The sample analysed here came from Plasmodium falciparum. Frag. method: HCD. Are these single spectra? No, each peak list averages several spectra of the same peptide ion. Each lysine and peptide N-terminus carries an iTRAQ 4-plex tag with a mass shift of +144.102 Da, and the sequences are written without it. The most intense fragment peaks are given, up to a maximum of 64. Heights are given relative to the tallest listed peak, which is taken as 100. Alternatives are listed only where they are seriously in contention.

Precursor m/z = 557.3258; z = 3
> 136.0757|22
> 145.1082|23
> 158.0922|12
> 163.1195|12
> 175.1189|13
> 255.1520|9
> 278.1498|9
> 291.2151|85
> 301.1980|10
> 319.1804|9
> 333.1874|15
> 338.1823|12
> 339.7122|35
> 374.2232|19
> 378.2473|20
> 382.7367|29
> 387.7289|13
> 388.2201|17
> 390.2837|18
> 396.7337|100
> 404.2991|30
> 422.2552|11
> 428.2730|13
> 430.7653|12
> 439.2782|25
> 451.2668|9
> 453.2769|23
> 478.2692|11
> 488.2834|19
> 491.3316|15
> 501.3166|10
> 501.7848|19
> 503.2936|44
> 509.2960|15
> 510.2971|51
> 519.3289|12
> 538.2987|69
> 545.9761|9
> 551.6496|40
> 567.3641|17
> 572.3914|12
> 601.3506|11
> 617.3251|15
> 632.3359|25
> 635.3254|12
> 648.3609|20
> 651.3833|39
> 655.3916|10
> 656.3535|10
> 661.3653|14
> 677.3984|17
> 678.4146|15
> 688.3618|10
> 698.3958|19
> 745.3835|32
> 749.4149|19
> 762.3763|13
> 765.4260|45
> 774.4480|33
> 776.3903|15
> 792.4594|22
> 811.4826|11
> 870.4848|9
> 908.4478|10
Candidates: {"KFNNLNISLYR": 0.99}
PTMs: only the fixed ones | Chemical formula: C71[13C]6H124N20[15N]2O19 | Theoretical neutral mass: 1668.9555 Da | Order not fixed by the main ion series: K1-N3
Explained peaks: 396.7337 b4 2+ | 538.2987 y4 | 510.2971 b6 2+ | 765.4260 y6 | 551.6496 precursor-NH3 3+ | 651.3833 y5 | 339.7122 b3 2+ | 774.4480 b4-H2O | 453.2769 b5 2+ | 145.1082 tag ion | 136.0757 imm(Y) | 792.4594 b4 | 501.7848 b6-NH3 2+ | 388.2201 b4-NH3 2+ | 678.4146 b3 | 175.1189 y1 | 387.7289 b4-H2O 2+ | 158.0922 y1-NH3 | 338.1823 y2 | 601.3506 b8-H2O 2+ | 451.2668 y3